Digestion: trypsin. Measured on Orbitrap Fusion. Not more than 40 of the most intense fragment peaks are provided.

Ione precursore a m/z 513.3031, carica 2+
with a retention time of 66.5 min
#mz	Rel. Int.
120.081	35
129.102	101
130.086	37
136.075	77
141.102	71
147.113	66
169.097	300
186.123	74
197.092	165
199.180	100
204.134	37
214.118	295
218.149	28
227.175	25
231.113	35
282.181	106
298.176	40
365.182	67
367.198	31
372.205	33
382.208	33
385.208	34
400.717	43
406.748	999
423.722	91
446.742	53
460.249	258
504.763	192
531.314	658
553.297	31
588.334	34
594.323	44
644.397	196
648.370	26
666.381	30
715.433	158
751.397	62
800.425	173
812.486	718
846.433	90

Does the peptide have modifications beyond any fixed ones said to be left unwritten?
The answer is no.

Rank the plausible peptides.
VNPAIPSSIK
Probability: 99%

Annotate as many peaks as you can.
y1-H2O (129.102); y1-NH3 (130.086); internal-PA-CO (141.102); y1 (147.113); internal-PA (169.097); a2 (186.123); b2-NH3 (197.092); b2 (214.118); internal-PAI (282.181); internal-IPS (298.176); b4-NH3 (365.182); b4 (382.208); internal-IPSS (385.208); y8++ (406.748); y5 (531.314); internal-PAIPSS (553.297); y6 (644.397); y7 (715.433); y8 (812.486)

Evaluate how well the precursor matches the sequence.
Against the calculated m/z of 513.3031, the error is 0.0 ppm.